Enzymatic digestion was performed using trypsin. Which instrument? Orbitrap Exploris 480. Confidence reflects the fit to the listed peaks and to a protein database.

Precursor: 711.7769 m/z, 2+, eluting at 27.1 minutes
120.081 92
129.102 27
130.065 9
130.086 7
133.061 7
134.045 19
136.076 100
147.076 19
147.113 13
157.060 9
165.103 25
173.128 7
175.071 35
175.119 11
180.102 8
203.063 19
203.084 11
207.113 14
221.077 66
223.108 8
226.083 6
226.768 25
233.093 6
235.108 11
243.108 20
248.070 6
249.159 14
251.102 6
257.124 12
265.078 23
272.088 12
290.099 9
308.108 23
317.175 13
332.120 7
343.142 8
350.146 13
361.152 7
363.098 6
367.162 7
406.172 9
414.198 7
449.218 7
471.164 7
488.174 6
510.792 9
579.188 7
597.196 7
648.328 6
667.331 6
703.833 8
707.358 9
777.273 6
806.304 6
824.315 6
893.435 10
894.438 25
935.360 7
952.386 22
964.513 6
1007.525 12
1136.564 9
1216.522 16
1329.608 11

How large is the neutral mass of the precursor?
First m/z − 1.00728, then × 2: 1421.539 Da.

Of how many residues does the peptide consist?
12 residues.

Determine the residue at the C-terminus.
Aspartate, i.e. D.

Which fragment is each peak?
imm. Y = 136.076; imm. F = 120.081; y2 = 221.077; SS internal = 175.071; y3 = 308.108; b8 = 952.386; NQ internal = 243.108; y1 = 134.045; y2-H2O = 203.063; SS-CO internal = 147.076; a2 = 207.113; b2 = 235.108; NQY internal = 406.172; y3-H2O = 290.099; SS-H2O internal = 157.060; YS-CO internal = 223.108; C[+57.0215]SL-H2O internal = 343.142; b3-H2O = 332.120; b5 = 597.196; y4 = 471.164; b5-H2O = 579.188; b8-NH3 = 935.360; C[+57.0215]SL internal = 361.152; SDC[+57.0215] internal = 363.098; C[+57.0215]S internal = 248.070; YS-H2O internal = 233.093; b7 = 824.315; b7-H2O = 806.304; YS internal = 251.102

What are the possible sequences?
FSDC[+57.0215]SLNQYSSD
Confidence: 99%

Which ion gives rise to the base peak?
m/z 136.076: imm. Y, the immonium ion of tyrosine.

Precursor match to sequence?
The theoretical m/z is 711.7775, which gives an error of -0.9 ppm.